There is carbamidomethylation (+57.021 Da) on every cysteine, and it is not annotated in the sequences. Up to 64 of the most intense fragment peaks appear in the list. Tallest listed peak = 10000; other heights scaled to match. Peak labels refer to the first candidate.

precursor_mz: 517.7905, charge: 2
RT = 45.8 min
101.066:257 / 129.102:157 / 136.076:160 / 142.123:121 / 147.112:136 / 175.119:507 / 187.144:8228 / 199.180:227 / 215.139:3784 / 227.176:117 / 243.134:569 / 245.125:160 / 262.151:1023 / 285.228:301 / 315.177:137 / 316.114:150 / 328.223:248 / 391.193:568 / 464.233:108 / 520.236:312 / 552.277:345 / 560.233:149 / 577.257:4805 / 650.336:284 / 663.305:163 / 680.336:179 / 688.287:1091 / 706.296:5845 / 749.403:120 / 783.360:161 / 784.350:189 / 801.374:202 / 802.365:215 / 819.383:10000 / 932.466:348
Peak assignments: 147.112: y1 +K | 464.233: y4 +TSE | 650.336: y6 +SV | 749.403: y7 +V | 215.139: b2 +TI | 129.102: y1-H2O | 187.144: a2
Assignment: TIAVSVTSEK (prob. 0.99)
Formula: C44H79N11O17
Share of listed intensity explained: 31%
Bond coverage: 5 of 9
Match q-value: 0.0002
Measured neutral mass: 1033.566 Da
Order taken from the database: T1-I2, S5-V6, T7-E9
Further peaks fit a co-eluting peptide: TLLEGEESR, charge 2, m/z 517.26; its peaks: 175.119: y1 | 262.151: y2 | 328.223: b3 | 391.193: y3 | 520.236: y4 | 577.257: y5 | 706.296: y6 | 819.383: y7 | 932.466: y8

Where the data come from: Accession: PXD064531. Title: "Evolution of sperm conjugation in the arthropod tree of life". The sample: organism: Cuerna striata; material: spermatostyles (pooled from several males); extract: SDS-PAGE gel slice, in-gel tryptic digest; fraction: gel slice 4. Proteolysis: trypsin. MS instrument: Orbitrap Fusion Lumos.